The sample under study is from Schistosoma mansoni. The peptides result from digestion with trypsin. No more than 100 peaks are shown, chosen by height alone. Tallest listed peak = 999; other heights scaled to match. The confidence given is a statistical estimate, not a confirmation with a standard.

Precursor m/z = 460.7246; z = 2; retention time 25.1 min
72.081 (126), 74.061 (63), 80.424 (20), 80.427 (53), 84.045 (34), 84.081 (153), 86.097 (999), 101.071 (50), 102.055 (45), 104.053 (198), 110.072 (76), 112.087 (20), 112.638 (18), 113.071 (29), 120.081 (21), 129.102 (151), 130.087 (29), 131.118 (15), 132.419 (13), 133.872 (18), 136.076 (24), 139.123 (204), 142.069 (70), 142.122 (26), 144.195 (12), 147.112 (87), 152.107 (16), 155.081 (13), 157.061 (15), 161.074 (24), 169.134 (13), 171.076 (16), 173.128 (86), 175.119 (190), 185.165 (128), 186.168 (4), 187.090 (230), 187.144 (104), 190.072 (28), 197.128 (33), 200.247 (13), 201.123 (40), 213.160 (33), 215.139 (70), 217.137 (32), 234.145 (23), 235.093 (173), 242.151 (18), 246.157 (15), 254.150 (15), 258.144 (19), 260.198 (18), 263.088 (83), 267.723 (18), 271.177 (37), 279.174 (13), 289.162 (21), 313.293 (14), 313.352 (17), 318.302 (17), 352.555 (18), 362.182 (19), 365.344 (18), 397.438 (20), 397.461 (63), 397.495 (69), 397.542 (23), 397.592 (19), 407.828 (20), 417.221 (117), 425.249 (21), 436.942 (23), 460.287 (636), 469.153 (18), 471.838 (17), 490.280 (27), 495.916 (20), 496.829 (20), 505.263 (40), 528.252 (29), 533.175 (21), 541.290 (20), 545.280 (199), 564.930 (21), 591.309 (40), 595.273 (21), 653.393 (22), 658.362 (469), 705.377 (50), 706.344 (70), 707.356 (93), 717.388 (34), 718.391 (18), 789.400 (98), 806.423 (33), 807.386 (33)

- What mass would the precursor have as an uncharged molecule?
  919.435 Da, i.e. (m/z − 1.00728) × 2.

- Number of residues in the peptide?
  A total of 7 residues.

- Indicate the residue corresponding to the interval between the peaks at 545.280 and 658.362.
  A gap of 113.082 fits leucine or isoleucine (L/I), residue mass 113.084.

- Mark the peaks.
  - 175.119: y1
- 289.162: y2
- 417.221: y3
- 545.280: y4
- 658.362: y5
- 789.400: y6
- 263.088: b2
- 528.252: y4-NH3
- 235.093: a2
- 242.151: internal LQ
- 84.045: imm(Q-NH3)
- 86.097: imm(L/I)
- 101.071: imm(Q)
- 104.053: imm(M)
- 112.087: imm(R-NH3)

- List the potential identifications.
  MMLQQNR
Est. probability: 0.99
Could also be: nothing close

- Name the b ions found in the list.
  b2.